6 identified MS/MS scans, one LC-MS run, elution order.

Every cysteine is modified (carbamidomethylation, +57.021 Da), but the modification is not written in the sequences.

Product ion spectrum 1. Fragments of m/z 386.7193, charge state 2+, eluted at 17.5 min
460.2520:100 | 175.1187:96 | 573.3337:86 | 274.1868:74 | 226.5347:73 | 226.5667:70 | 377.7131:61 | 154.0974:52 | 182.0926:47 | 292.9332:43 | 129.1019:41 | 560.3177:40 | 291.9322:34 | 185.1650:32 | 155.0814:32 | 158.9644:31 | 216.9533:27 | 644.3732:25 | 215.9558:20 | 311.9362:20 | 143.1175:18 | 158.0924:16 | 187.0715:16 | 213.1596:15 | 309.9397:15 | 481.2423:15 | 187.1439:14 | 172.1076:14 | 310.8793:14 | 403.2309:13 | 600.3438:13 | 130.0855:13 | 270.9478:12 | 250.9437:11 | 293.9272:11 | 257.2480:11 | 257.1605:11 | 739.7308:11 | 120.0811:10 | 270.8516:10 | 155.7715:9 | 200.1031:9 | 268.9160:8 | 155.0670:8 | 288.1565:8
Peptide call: QALGEVR
Certainty: very strong
Next best: -
Peak labels: y1-NH3+ 158.0924; a2+ 172.1076; y1+ 175.1187; b2-H2O+ 182.0926; internal GE 187.0715; b2+ 200.1031; y2-NH3+ 257.1605; y2+ 274.1868; precursor-H2O++ 377.7131; y3+ 403.2309; y4+ 460.2520; b5-H2O+ 481.2423; y5+ 573.3337; y6+ 644.3732

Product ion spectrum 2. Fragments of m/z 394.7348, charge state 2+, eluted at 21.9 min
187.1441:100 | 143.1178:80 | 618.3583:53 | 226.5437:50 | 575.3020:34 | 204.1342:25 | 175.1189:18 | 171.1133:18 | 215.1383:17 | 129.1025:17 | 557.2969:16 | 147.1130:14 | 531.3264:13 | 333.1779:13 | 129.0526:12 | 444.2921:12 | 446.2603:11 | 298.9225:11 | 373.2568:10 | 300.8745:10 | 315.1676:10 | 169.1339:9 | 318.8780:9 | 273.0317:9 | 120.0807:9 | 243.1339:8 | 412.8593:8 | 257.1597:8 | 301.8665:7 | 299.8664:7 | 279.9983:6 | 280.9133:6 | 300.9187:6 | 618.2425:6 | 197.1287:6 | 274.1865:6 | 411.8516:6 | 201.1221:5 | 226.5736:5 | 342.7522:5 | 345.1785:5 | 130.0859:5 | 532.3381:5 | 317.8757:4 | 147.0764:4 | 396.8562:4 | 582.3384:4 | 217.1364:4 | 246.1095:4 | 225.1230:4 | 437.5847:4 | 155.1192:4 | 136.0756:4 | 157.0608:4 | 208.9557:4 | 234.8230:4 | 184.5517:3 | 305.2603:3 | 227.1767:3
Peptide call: GLSSAVVR
Certainty: very strong
Next best: -
Peak labels: a2+ 143.1178; b2+ 171.1133; y1+ 175.1189; internal SSA 246.1095; y2-NH3+ 257.1597; y2+ 274.1865; b4+ 345.1785; y3+ 373.2568; y4+ 444.2921; y5+ 531.3264; y6+ 618.3583

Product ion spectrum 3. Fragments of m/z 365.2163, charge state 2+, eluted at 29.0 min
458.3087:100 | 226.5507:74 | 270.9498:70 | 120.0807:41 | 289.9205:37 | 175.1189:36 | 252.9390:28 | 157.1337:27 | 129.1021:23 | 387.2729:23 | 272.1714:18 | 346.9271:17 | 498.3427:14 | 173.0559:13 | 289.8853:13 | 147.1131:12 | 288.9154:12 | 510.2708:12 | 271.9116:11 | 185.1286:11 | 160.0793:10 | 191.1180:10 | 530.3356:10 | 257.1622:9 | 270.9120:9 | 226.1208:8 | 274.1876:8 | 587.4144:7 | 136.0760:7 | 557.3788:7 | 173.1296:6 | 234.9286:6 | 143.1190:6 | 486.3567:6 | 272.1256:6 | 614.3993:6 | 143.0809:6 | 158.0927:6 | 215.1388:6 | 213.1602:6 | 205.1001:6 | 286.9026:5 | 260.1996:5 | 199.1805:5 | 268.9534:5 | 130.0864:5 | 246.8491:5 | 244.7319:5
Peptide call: DGVALVR
Certainty: very strong
Next best: -
Peak labels: y1-NH3+ 158.0927; b2+ 173.0559; y1+ 175.1189; y2-NH3+ 257.1622; b3+ 272.1256; y2+ 274.1876; y3+ 387.2729; y4+ 458.3087; y5+ 557.3788; y6+ 614.3993

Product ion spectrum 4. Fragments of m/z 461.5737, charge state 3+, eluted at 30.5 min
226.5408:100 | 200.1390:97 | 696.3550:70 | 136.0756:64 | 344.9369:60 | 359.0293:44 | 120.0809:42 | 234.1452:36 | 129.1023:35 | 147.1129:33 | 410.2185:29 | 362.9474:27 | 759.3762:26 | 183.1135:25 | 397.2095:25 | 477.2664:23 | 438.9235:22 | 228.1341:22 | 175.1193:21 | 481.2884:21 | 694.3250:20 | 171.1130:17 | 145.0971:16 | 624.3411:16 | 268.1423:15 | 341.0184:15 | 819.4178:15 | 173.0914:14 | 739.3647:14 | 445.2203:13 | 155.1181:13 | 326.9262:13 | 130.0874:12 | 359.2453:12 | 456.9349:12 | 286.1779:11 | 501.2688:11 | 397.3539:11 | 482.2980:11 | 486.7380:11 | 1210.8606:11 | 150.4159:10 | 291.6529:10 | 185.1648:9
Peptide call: QRPVYDFTAASK
Certainty: very strong
Next best: -
Peak labels: imm F 120.0809; y1-H2O+ 129.1023; y1-NH3+ 130.0874; imm Y 136.0756; y1+ 147.1129; y2+ 234.1452; b2-NH3+ 268.1423; y5+ 477.2664; b4+ 481.2884; y6+ 624.3411; y7+ 739.3647; b6+ 759.3762

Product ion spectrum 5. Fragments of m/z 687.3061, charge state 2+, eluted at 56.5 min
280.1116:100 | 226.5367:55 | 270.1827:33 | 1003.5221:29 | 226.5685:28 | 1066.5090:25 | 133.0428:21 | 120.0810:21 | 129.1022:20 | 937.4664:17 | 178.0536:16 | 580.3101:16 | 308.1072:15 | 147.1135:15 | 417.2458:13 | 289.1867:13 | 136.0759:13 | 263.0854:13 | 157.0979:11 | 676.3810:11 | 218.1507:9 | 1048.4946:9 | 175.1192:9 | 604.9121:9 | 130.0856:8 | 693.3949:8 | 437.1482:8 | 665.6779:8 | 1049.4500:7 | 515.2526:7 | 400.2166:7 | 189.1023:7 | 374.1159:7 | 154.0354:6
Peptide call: CFEDELYQAAK
Certainty: very strong
Next best: -
Peak labels: imm F 120.0810; y1-H2O+ 129.1022; y1-NH3+ 130.0856; a1+ 133.0428; imm Y 136.0759; y1+ 147.1135; y2+ 218.1507; a2+ 280.1116; y3+ 289.1867; b2+ 308.1072; y4-NH3+ 400.2166; y4+ 417.2458; b3+ 437.1482; y5+ 580.3101; y6+ 693.3949; y8+ 937.4664; y9-H2O+ 1048.4946; y9+ 1066.5090

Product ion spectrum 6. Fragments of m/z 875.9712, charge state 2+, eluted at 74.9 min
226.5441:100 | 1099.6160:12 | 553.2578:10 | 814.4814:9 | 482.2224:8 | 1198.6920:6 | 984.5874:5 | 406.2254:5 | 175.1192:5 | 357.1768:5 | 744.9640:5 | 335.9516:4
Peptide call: (pyro)-QLEQAVDAVTPAEIKR
Certainty: strong
Next best: -
Peak labels: y1+ 175.1192; internal AVDA 357.1768; b4+ 482.2224; b5+ 553.2578; y7+ 814.4814; y9+ 984.5874; y10+ 1099.6160; y11+ 1198.6920

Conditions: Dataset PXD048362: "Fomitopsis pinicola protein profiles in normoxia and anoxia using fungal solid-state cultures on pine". The biological source of the sample is Fomitopsis pinicola. Proteins run briefly into SDS-PAGE, excised as a single band, trypsin digested; peptides analysed by LC-MS/MS on an Orbitrap (Q-Exactive HF / Exploris 480). Digested with trypsin. What were the spectra measured on? Orbitrap Exploris 480.